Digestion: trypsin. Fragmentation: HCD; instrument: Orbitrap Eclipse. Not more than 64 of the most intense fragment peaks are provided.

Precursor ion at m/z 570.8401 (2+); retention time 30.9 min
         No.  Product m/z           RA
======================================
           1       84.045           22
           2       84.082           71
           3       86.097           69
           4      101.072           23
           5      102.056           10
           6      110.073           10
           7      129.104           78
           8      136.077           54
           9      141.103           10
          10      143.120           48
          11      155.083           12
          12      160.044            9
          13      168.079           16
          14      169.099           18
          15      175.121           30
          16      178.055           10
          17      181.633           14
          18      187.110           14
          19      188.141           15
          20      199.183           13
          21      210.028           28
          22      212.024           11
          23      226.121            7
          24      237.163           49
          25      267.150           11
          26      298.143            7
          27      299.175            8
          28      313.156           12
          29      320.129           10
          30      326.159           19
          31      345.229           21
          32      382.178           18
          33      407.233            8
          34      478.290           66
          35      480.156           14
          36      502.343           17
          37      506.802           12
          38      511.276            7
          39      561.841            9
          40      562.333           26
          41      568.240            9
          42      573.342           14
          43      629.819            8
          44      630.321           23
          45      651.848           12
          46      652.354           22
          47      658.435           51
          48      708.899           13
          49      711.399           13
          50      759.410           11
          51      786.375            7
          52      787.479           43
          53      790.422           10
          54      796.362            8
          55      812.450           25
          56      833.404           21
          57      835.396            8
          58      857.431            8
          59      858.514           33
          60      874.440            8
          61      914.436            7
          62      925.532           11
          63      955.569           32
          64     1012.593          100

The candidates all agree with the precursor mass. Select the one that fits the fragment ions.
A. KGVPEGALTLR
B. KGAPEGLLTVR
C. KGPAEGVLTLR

Pick C, KGPAEGVLTLR. Series b and y, matched ions: 6 for A, 7 for B and 9 for C.

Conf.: 0.99
Assigned peaks:
1012.593 y10
84.082 K-NH3 immonium
86.097 L/I immonium
478.290 y9++
658.435 y6
787.479 y7
858.514 y8
955.569 y9
175.121 y1
562.333 prec-NH3++
84.045 E-H2O immonium
169.099 b2-NH3
502.343 y4
506.802 y10++
102.056 E immonium
561.841 prec-H2O++
226.121 internal GPA
298.143 internal PAE